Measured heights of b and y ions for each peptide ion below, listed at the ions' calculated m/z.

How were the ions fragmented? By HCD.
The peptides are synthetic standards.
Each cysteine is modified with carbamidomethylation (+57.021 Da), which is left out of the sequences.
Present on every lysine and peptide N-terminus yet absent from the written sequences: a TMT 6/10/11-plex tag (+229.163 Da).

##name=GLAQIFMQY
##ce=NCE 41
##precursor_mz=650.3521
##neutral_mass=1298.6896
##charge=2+
# Ion m/z,relative abundance [%],Ion
182.081,6,y1
287.192,4,b1
310.140,1,y2
400.276,11,b2
471.313,26,b3
599.371,100,b4
712.456,44,b5
859.524,13,b6
990.564,1,b7
//

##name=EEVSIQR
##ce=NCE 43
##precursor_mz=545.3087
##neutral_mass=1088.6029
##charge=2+
# Ion m/z,relative abundance [%],Ion
175.119,100,y1
303.178,10,y2
359.213,24,b1
416.262,4,y3
488.255,42,b2
503.294,7,y4
587.324,28,b3
602.362,14,y5
674.356,54,b4
731.405,11,y6
787.440,7,b5
//

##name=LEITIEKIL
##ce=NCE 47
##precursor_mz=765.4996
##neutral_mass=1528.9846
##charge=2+
# Ion m/z,relative abundance [%],Ion
343.254,40,b1
472.297,100,b2
585.381,32,b3
602.444,13,y3
643.410,4,b7^2+
686.429,40,b4
731.486,9,y4
799.513,12,b5
844.570,4,y5
928.555,16,b6
//

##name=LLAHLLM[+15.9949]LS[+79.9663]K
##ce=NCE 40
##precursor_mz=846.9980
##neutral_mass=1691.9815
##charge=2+
# Ion m/z,relative abundance [%],Ion
343.254,80,b1
376.276,41,y1
389.263,4,b5^2+
456.338,87,b2
519.323,3,b7^2+
527.375,100,b3
664.434,81,b4
777.518,54,b5
890.602,34,b6
1037.638,4,b7
1150.722,4,b8
//

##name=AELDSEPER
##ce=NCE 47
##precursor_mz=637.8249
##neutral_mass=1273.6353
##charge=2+
# Ion m/z,relative abundance [%],Ion
175.119,100,y1
301.207,31,b1
304.162,3,y2
401.214,71,y3
430.250,49,b2
530.257,3,y4
543.334,13,b3
617.289,38,y5
658.361,49,b4
732.316,3,y6
745.393,13,b5
845.400,3,y7
874.436,6,b6
974.443,1,y8
//

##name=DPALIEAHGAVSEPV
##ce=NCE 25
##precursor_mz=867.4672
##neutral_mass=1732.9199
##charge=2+
# Ion m/z,relative abundance [%],Ion
215.139,10,y2
345.197,10,b1
538.801,4,b8^2+
567.311,7,b9^2+
602.830,23,b10^2+
626.371,1,b4
652.364,41,b11^2+
658.341,1,y7
695.880,10,b12^2+
739.455,2,b5
760.401,100,b13^2+
795.400,2,y8
808.928,6,b14^2+
866.437,3,y9
939.535,4,b7
1076.594,5,b8
1303.721,1,b11
1389.737,3,y14
1519.795,2,b13
//

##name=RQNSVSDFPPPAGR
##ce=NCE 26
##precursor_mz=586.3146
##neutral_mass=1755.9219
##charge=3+
# Ion m/z,relative abundance [%],Ion
175.119,9,y1
249.145,3,y5^2+
297.672,19,y6^2+
314.690,2,b3^2+
358.206,3,b4^2+
371.206,1,y7^2+
400.230,3,y4
407.740,6,b5^2+
451.256,4,b6^2+
497.283,20,y5
508.770,100,b7^2+
565.285,4,y11^2+
582.304,40,b8^2+
594.336,37,y6
630.830,12,b9^2+
679.357,2,b10^2+
741.404,34,y7
763.402,3,b12^2+
791.912,4,b13^2+
814.473,2,b5
856.431,2,y8
943.463,6,y9
1016.532,5,b7
1042.532,1,y10
1163.601,8,b8
//

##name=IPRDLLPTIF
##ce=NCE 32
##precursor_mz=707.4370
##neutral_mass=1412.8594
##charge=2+
# Ion m/z,relative abundance [%],Ion
166.086,6,y1
279.170,16,y2
343.254,32,b1
412.763,5,b5^2+
469.305,24,b6^2+
477.271,28,y4
517.832,19,b7^2+
568.355,81,b8^2+
590.355,2,y5
624.898,100,b9^2+
703.439,1,y6
711.435,13,b4
824.519,7,b5
937.603,48,b6
1071.620,59,y9
1135.704,31,b8
1248.788,5,b9
//